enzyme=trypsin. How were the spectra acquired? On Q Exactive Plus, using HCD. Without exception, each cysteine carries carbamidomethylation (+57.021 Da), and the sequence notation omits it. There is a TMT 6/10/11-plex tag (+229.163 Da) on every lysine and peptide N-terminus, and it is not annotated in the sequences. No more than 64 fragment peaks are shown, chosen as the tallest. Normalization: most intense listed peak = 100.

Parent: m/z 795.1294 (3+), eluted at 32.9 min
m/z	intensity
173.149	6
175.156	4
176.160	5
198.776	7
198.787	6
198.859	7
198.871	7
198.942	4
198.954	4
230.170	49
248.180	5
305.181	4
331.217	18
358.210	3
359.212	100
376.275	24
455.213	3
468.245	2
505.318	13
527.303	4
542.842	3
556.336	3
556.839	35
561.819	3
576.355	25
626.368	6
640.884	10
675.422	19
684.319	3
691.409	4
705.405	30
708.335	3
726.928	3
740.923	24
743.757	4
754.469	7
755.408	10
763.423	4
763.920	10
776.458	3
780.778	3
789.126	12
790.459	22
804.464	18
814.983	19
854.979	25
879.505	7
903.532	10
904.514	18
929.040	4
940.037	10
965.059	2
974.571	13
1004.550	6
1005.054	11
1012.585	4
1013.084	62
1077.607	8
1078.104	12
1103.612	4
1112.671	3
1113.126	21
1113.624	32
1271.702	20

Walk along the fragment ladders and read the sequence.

Precursor m/z 795.1294, charge 3+, neutral mass 2382.366 Da.

y ladder, starting at 19.018 for water plus a proton, read from the C-terminus:
y1 376.275: +357.257 = K(+229.16)
y2 505.318: +129.043 = E
y3 576.355: +71.037 = A
y4 675.422: +99.067 = V
y5 804.464: +129.042 = E
y6 903.532: +99.068 = V
y7 974.571: +71.039 = A
y8 1103.612: +129.041 = E
y10 1271.702: +168.090 = a gap that may be A + P (this step gives no order)
MH+ exceeds the last y ion by 1111.67, corresponding to a gap, left open

With a proton (1.007) as the starting point, the b ladder from the N-terminus reads:
b1 359.212: +358.205 = E with the terminal +229.16
b3 527.303: +168.091 = a gap that may be A + P (this step gives no order)
b4 626.368: +99.065 = V
b5 755.408: +129.040 = E
b6 1112.671: +357.263 = K(+229.16)

These steps get as far as E(168.091 Da)VEK(168.090 Da)EAVEVAEK, leaving the gaps open.

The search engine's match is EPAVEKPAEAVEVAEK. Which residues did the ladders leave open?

- PA: calculated 168.090, observed 168.091
- PA: calculated 168.090, observed 168.090
Its calculated mass is 2382.361 Da, and the precursor gives 2382.366.

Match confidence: 99%
Interpreted peaks:
359.21	b1
1013.08	y15^2+
230.17	cleaved tag
556.84	b6^2+
705.41	b9^2+
854.98	b12^2+
576.36	y3
376.28	y1
740.92	b10^2+
790.46	b11^2+
1271.70	y10
814.98	y11^2+
675.42	y4
331.22	a1
804.46	y5
904.51	b13^2+
974.57	y7
505.32	y2
789.13	precursor-H2O^3+
1005.05	b15^2+ isotope
640.88	b8^2+
903.53	y6
755.41	b5
940.04	b14^2+
754.47	int PAVEK
879.51	y12^2+
626.37	b4
1004.55	b15^2+
527.30	b3
1103.61	y8
929.04	y13^2+
1112.67	b6
468.25	int PAEAV